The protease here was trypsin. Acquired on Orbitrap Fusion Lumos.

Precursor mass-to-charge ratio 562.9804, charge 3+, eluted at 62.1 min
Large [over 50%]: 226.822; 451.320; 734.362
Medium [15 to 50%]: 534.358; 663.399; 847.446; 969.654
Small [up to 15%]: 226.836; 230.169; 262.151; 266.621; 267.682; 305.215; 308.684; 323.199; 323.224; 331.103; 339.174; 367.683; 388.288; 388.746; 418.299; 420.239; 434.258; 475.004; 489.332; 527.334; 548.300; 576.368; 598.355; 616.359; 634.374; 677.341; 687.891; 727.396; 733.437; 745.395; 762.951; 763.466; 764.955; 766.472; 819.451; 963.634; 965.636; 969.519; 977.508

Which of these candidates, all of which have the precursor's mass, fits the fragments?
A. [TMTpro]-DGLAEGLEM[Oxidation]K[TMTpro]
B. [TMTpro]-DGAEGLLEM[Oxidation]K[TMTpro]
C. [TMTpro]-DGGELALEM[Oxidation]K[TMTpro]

It is B, [TMTpro]-DGAEGLLEM[Oxidation]K[TMTpro].

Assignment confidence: 0.99
Labelled peaks: {"451.320": "y1", "598.355": "y2", "727.396": "y3", "420.239": "b1", "548.300": "b3", "677.341": "b4", "734.362": "b5", "847.446": "b6", "534.358": "y2-CH4SO", "663.399": "y3-CH4SO", "819.451": "a6", "305.215": "whole tag"}